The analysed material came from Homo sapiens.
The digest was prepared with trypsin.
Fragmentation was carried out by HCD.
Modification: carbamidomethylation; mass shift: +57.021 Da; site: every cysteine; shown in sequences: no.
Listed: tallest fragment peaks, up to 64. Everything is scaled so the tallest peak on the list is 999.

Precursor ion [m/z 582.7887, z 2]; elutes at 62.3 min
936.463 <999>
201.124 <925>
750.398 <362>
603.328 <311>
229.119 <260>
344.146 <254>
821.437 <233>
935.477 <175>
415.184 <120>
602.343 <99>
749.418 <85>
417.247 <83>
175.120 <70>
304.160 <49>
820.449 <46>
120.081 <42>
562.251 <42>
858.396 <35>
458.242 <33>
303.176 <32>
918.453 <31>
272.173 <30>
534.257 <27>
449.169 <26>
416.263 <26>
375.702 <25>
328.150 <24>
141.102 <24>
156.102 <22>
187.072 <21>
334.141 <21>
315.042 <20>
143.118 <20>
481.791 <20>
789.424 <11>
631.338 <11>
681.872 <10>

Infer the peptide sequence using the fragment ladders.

The precursor's neutral mass is 1163.563 Da, given m/z 582.7887 and charge 2+.

y-ion series, C-terminus onward, starting at 19.018 (water plus a proton):
y1 175.120: +156.102 = R
y2 304.160: +129.040 = possibly E
y3 417.247: +113.087 = L/I
y4 603.328: +186.081 = W
y5 750.398: +147.070 = F
y6 821.437: +71.039 = A
y7 936.463: +115.026 = D
Whole peptide (MH+) minus the last y ion: 228.11 = a gap that fits D + L/I, or E + V, or M + P (order open)

b ladder from the N-terminus, baseline proton = 1.007:
b2 229.119: +228.112 = a gap that fits D + L/I, or E + V, or M + P (order open)
b3 344.146: +115.027 = D
b4 415.184: +71.038 = A
b5 562.251: +147.067 = F

Combined: <228.112>DAFWL<129.040>R. These steps give only the mass of each gap. Each L may be isoleucine.

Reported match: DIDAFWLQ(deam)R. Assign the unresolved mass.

The gap of 228.112 is DI, calculated 228.111.
The gap of 129.040 is Q(deam), calculated 129.043.
Total: 1163.561 Da calculated, 1163.563 Da from the precursor.

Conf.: 99%
Assignments: 175.120 (y1), 304.160 (y2), 417.247 (y3), 603.328 (y4), 750.398 (y5), 375.702 (y5(2+)), 821.437 (y6), 936.463 (y7), 229.119 (b2), 344.146 (b3), 415.184 (b4), 562.251 (b5), 918.453 (y7-18), 201.124 (a2), 534.257 (a5), 187.072 (int. DA), 334.141 (int. DAF), 120.081 (imm. F)